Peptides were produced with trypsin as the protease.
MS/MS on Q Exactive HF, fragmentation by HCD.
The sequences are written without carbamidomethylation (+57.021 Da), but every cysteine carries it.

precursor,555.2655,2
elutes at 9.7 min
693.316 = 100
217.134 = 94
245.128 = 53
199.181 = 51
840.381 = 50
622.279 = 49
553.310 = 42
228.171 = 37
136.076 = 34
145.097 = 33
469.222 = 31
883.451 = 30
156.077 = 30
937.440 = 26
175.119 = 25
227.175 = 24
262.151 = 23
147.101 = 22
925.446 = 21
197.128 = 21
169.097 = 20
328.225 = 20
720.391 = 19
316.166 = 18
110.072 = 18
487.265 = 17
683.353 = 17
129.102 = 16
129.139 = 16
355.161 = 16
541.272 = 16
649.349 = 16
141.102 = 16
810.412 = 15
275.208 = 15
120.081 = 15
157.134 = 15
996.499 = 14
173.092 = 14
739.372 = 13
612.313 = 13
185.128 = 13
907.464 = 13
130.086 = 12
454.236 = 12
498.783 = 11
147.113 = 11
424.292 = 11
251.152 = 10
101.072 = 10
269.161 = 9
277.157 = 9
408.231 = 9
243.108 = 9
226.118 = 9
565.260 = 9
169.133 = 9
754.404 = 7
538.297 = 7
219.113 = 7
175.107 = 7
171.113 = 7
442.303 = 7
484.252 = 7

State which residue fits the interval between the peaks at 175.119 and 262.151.
Subtraction gives 87.032, which matches the residue mass of serine (S) (87.032).

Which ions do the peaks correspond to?
175.119 = y(1); 262.151 = y(2); 565.260 = y(5); 622.279 = y(6); 693.316 = y(7); 840.381 = y(8); 937.440 = y(9); 469.222 = y(9)^2; 173.092 = b(2); 145.097 = a(2); 316.166 = internal APF; 120.081 = imm. F

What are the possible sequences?
TAPFAGSSESR, 0.99

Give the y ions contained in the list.
y1, y2, y5, y6, y7, y8 and y9.

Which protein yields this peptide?
Uncharacterized protein (CHLRE_14g613550v5, A0A2K3CXE3), residues 228 to 238.